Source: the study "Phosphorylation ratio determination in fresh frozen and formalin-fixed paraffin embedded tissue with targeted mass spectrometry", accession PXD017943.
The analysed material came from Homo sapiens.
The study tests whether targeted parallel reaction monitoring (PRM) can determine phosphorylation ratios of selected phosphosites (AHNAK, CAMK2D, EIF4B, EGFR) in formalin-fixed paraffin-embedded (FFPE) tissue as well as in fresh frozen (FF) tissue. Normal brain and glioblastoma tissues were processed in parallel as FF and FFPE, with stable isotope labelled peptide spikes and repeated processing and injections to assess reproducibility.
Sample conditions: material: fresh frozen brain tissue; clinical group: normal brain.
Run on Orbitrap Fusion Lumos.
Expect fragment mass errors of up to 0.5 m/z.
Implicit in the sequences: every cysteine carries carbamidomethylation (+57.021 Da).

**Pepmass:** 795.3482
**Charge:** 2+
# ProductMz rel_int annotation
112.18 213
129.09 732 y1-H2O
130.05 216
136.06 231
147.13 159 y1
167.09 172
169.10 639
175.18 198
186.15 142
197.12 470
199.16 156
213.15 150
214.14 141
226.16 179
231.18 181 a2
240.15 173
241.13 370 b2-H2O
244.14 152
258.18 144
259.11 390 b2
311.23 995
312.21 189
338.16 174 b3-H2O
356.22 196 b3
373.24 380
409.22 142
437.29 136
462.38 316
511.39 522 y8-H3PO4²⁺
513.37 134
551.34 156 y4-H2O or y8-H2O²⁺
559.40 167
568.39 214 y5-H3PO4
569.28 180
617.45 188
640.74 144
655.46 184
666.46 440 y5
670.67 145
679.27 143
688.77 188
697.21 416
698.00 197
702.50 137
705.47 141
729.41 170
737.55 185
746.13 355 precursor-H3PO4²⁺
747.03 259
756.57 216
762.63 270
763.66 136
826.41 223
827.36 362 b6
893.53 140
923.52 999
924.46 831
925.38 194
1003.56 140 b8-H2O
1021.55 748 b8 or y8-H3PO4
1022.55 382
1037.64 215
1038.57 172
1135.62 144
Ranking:
1. EEPDY(ph)LPPKT(ph)IK	very high
PTMs: phosphorylation on Y5 and phosphorylation on T10 | Monoisotopic mass: 1588.6827 Da | Residues whose order the peaks leave open: D4-L6, P8-I11